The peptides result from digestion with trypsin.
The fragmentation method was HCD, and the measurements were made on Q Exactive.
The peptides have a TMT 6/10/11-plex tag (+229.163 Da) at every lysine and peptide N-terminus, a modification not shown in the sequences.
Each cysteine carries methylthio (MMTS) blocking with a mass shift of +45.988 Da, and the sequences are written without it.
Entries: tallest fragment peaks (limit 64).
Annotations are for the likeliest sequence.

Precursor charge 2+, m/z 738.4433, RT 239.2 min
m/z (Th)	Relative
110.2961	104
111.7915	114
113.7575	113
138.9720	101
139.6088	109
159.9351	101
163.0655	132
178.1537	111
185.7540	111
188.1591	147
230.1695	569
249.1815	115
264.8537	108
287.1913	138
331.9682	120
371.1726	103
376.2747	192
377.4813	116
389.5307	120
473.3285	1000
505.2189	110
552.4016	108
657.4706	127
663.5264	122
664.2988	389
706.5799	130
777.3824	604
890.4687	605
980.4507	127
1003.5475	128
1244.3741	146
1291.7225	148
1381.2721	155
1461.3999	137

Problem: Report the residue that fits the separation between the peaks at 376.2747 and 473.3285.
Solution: The residue mass of proline (P) is 97.0528, which matches the gap of 97.0538.

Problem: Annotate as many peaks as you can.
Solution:
mz,ion
473.3285,y(2)
890.4687,b(6)
777.3824,b(5)
230.1695,cleaved tag
664.2988,b(4)
376.2747,y(1)
287.1913,b(1)
1003.5475,b(7)

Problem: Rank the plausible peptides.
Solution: {"GVCELLIPK": "firm, 99%"}

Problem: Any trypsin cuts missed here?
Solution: No, none.